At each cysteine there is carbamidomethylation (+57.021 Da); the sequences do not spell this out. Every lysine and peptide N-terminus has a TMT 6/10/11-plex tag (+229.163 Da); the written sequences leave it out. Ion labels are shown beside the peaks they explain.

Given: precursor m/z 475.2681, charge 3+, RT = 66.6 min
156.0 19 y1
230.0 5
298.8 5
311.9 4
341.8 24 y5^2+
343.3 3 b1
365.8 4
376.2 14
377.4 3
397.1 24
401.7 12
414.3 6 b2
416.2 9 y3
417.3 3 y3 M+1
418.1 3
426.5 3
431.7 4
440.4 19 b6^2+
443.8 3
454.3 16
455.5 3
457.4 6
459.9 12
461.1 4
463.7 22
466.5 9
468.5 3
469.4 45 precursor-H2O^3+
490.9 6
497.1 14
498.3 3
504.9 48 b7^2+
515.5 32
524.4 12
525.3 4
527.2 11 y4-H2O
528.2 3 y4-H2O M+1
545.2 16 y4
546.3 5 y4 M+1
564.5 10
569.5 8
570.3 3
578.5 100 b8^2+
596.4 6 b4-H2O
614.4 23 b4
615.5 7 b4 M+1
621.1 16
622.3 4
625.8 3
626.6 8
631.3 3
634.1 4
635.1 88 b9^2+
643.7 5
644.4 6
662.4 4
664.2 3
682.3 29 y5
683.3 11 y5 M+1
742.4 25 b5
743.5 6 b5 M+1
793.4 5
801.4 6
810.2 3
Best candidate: IATVQHEFLH (confident, 99%)
Molecular formula: C63[13C]4H103N16[15N]O17; Calculated monoisotopic mass: 1422.7822 Da; Error: +0.2 ppm; Matched intensity: 61%; Protein match: Meprin A subunit beta (Mep1b, Q61847); Precursor neutral mass: 1422.782 Da; Peptide ends: one end was not made by the enzyme; Order not shown by the fragments: T3-V4

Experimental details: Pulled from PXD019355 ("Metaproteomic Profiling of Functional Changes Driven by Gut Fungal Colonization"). Species: Mus musculus. Proteins were digested with trypsin. Fragmentation by CID; spectra measured on Orbitrap Fusion Lumos. The fragment scans are low resolution (about ±0.5 m/z).